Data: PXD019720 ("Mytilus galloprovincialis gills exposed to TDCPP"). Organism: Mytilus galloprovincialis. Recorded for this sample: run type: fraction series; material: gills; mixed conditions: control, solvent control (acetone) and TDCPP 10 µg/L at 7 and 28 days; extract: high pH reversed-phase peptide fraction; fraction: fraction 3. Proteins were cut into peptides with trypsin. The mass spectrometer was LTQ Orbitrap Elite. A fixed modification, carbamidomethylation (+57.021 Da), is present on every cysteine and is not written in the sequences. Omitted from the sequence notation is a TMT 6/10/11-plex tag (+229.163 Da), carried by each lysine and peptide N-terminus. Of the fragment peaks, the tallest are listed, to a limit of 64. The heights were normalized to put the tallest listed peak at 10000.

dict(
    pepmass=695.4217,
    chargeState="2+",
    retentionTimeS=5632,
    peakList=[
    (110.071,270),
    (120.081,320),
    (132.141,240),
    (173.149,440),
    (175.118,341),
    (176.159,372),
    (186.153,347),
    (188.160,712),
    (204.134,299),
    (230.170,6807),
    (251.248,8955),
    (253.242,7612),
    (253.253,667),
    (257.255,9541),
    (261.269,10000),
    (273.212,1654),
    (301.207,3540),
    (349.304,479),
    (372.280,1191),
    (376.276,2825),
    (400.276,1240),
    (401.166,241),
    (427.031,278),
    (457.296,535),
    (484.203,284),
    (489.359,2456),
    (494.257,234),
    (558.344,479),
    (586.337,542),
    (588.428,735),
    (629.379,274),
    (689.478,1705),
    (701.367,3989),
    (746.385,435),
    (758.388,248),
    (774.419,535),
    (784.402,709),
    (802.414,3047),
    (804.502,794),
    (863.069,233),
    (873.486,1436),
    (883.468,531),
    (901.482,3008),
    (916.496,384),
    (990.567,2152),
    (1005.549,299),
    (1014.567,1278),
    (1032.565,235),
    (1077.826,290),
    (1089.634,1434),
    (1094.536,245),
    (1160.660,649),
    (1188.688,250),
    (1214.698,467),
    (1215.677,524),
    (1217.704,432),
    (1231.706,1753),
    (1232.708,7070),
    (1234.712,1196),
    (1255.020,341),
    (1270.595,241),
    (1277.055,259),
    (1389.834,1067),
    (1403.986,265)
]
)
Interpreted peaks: 376.276 y1 +K | 489.359 y2 +I | 588.428 y3 +V | 689.478 y4 +T | 804.502 y5 +D | 990.567 y7 +GE | 1089.634 y8 +V | 301.207 b1 +A | 400.276 b2 +V | 457.296 b3 +G | 586.337 b4 +E | 701.367 b5 +D | 802.414 b6 +T | 901.482 b7 +V | 1014.567 b8 +I | 784.402 b6-H2O | 883.468 b7-H2O | 273.212 a1 | 372.280 a2 | 558.344 a4 | 774.419 a6 | 873.486 a7 | 1389.834 parent | 401.166 VGED internal | 230.170 cleaved tag
Best hit: AVGEDTVIK (prob. 99%)
Modifications: only the fixed ones
Elemental formula: C56[13C]8H110N12[15N]2O19
Calculated mass: 1388.8281 Da
Precursor mass error: +0.6 ppm
Protein match: Uncharacterized protein (MGAL_10B072253, A0A8B6ETQ0)
Position in protein: 388-396
Taxon: Mytilus galloprovincialis
Measured neutral mass: 1388.829 Da
Residues whose order the peaks leave open: none